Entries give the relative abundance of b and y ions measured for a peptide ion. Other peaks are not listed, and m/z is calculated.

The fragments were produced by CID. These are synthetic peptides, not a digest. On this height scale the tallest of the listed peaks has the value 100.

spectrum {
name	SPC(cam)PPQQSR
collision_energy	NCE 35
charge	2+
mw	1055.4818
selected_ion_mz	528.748
#m/z,I(rel),annotation
882.377,1.0,b8
872.404,14.0,y7
795.345,2.0,b7
712.374,95.0,y6
667.287,3.0,b6
615.321,18.0,y5
518.268,1.0,y4
485.232,9.0,y8^2+
442.175,2.0,b4
436.706,100.0,y7^2+
390.210,3.0,y3
356.690,15.0,y6^2+
345.123,13.0,b3
308.164,8.0,y5^2+
262.151,3.0,y2
185.092,2.0,b2
175.119,2.0,y1
}

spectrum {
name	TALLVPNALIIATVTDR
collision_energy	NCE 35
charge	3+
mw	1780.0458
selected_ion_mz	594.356
#m/z,I(rel),annotation
1006.630,12.3,b10
893.545,12.3,b9
888.515,3.5,y8
804.988,26.3,y15^2+
780.461,8.8,b8
775.431,31.6,y7
748.446,24.6,y14^2+
709.424,7.0,b7
691.904,68.4,y13^2+
662.347,17.5,y6
642.370,54.4,y12^2+
536.822,24.6,y10^2+
501.303,5.3,y9^2+
498.329,100.0,b5
490.262,17.5,y4
444.761,5.3,y8^2+
399.260,43.8,b4
391.194,21.1,y3
388.219,3.5,y7^2+
331.677,1.8,y6^2+
296.158,1.8,y5^2+
290.146,3.5,y2
286.176,35.1,b3
175.119,3.5,y1
173.092,7.0,b2
}

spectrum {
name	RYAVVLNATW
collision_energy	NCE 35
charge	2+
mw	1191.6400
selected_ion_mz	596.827
#m/z,I(rel),annotation
988.557,100.0,b9
887.510,34.7,b8
873.483,16.3,y8
816.473,9.2,b7
802.446,4.1,y7
703.377,16.3,y6
702.430,24.5,b6
604.309,1.0,y5
589.346,20.4,b5
494.782,58.2,b9^2+
491.225,15.3,y4
490.277,14.3,b4
444.259,17.3,b8^2+
408.740,1.0,b7^2+
391.209,4.1,b3
377.182,6.1,y3
320.172,12.2,b2
306.145,24.5,y2
205.097,39.8,y1
}

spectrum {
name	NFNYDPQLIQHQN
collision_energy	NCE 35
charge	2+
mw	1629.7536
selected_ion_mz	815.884
#m/z,I(rel),annotation
1370.649,7.0,b11
1369.650,14.0,y11
1255.607,23.0,y10
1233.590,18.0,b10
1105.531,28.0,b9
1092.543,58.0,y9
992.447,14.0,b8
977.516,100.0,y8
880.464,8.0,y7
879.363,8.0,b7
758.863,20.0,y12^2+
752.405,37.0,y6
751.305,18.0,b6
749.857,65.0,b12^2+
685.828,29.0,b11^2+
654.252,48.0,b5
639.321,28.0,y5
628.307,10.0,y10^2+
546.775,4.0,y9^2+
539.225,18.0,b4
526.237,21.0,y4
489.262,8.0,y8^2+
398.178,11.0,y3
376.706,5.0,y6^2+
376.162,13.0,b3
262.119,11.0,b2
261.119,5.0,y2
}

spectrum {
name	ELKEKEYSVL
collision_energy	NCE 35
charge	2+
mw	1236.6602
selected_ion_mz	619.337
#m/z,I(rel),annotation
920.472,1.0,b7
867.446,2.0,y7
738.403,1.0,y6
610.308,100.0,y5
554.816,7.0,y9^2+
553.790,4.0,b9^2+
498.274,5.0,y8^2+
481.266,1.0,y4
231.170,1.0,y2
}

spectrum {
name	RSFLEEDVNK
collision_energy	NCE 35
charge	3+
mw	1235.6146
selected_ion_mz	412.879
#m/z,I(rel),annotation
877.405,1.0,b7
762.378,2.0,b6
733.336,21.0,y6
633.336,31.0,b5
604.294,74.0,y5
545.762,8.0,b9^2+
540.764,1.0,y9^2+
504.293,73.0,b4
497.248,4.0,y8^2+
488.740,8.0,b8^2+
475.251,40.0,y4
439.206,14.0,b7^2+
423.714,1.0,y7^2+
391.209,100.0,b3
381.693,27.0,b6^2+
367.172,29.0,y6^2+
360.224,17.0,y3
317.171,66.0,b5^2+
302.650,26.0,y5^2+
261.156,12.0,y2
252.650,23.0,b4^2+
244.140,7.0,b2
238.129,14.0,y4^2+
147.113,5.0,y1
}

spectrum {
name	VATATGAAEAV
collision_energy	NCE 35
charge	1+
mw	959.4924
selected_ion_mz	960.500
#m/z,I(rel),annotation
861.431,3.2,y10
843.421,100.0,b10
790.394,10.8,y9
772.384,45.2,b9
689.346,5.4,y8
643.341,15.1,b8
618.309,12.9,y7
572.304,18.3,b7
517.262,4.3,y6
501.267,6.5,b6
}

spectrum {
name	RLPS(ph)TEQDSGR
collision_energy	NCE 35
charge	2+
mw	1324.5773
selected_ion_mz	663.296
#m/z,I(rel),annotation
1169.483,3.0,y10
1151.473,2.0,b10
1056.399,98.0,y9
1007.419,49.0,b8
959.347,32.0,y8
892.392,10.0,b7
792.348,32.0,y7
764.334,11.0,b6
691.301,8.0,y6
635.291,12.0,b5
585.245,5.0,y10^2+
576.240,3.0,b10^2+
562.258,26.0,y5
547.729,2.0,b9^2+
534.244,10.0,b4
528.703,2.0,y9^2+
504.213,1.0,b8^2+
480.177,2.0,y8^2+
446.700,2.0,b7^2+
434.199,9.0,y4
382.671,2.0,b6^2+
367.245,3.0,b3
319.172,100.0,y3
270.192,75.0,b2
232.140,2.0,y2
}

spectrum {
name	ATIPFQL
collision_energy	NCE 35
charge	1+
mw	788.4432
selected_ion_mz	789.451
#m/z,I(rel),annotation
658.356,9.0,b6
617.366,6.0,y5
530.297,2.0,b5
504.282,100.0,y4
407.229,1.0,y3
260.160,3.0,y2
}

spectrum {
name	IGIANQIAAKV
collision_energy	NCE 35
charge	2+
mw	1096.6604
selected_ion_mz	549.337
#m/z,I(rel),annotation
984.584,15.0,y10
980.589,7.0,b10
927.562,9.0,y9
852.494,100.0,b9
814.478,58.0,y8
781.457,31.0,b8
743.441,37.0,y7
710.420,20.0,b7
629.398,9.0,y6
597.336,10.0,b6
501.340,29.0,y5
492.795,9.0,y10^2+
490.798,74.0,b10^2+
469.277,12.0,b5
464.285,20.0,y9^2+
407.743,2.0,y8^2+
388.255,32.0,y4
372.224,1.0,y7^2+
355.234,8.0,b4
317.218,20.0,y3
284.197,8.0,b3
246.181,34.0,y2
171.113,2.0,b2
}

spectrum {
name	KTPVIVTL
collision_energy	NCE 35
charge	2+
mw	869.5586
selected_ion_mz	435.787
#m/z,I(rel),annotation
739.471,60.0,b7
641.423,12.0,y6
638.424,100.0,b6
539.355,91.0,b5
445.302,9.0,y4
426.271,90.0,b4
370.239,39.0,b7^2+
332.218,65.0,y3
319.715,3.0,b6^2+
233.150,80.0,y2
230.150,5.0,b2
213.639,1.0,b4^2+
132.102,10.0,y1
}